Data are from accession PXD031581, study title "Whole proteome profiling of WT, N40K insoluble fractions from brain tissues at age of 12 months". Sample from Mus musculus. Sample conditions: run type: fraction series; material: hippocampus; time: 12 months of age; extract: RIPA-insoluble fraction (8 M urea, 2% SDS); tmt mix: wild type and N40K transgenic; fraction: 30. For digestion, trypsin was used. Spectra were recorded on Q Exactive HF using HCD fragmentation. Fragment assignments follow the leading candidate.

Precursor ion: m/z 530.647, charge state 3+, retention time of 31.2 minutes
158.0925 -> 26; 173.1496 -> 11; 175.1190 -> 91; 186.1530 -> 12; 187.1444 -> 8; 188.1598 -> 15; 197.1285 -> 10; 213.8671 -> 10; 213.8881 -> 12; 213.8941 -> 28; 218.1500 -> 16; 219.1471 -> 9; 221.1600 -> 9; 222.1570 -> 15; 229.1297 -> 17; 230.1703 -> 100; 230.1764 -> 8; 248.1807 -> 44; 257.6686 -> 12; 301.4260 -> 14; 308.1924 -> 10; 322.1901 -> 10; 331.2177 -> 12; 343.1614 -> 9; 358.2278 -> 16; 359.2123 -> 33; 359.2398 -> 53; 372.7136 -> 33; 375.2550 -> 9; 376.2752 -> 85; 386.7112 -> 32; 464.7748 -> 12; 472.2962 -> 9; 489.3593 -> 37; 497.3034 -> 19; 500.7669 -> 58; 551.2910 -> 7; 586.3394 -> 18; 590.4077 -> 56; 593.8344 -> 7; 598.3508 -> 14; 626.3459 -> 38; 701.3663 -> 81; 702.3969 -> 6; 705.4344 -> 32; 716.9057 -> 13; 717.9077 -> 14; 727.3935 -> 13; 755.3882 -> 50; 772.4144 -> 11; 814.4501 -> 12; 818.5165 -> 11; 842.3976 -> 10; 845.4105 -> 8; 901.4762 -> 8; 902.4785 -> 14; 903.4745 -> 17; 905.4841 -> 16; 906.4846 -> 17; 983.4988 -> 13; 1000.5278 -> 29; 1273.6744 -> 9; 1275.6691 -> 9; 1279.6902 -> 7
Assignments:
| m/z | ion |
|---|---|
| 376.2752 | y1+ |
| 489.3593 | y2+ |
| 590.4077 | y3+ |
| 705.4344 | y4+ |
| 818.5165 | y5+ |
| 358.2278 | b1+ |
| 257.6686 | b2++ |
| 322.1901 | b3++ |
| 772.4144 | b4+ |
| 386.7112 | b4++ |
| 1000.5278 | b6+ |
| 500.7669 | b6++ |
| 551.2910 | b7++ |
| 497.3034 | b2-NH3+ |
| 626.3459 | b3-NH3+ |
| 755.3882 | b4-NH3+ |
| 983.4988 | b6-NH3+ |
| 230.1703 | whole tag |
Proposed peptide: [TMT6plex]-QREEIDTLK[TMT6plex], almost certain, 99%
Calculated mass: 1588.9190 Da
Share of listed intensity explained: 43%
Bond coverage: 8 of 8
From protein: Protein phosphatase 1 regulatory subunit 21 (Ppp1r21, Q3TDD9)
Protein positions: 759-767
Protein's organism: Mus musculus
Measured neutral mass: 1588.919 Da
Likely co-fragmented peptide: [TMT6plex]-ELNDLAR (2+, m/z 530.30): y1+ 175.1190, y3+ 359.2398, b2+ 472.2962, b3+ 586.3394, b4+ 701.3663, b5+ 814.4501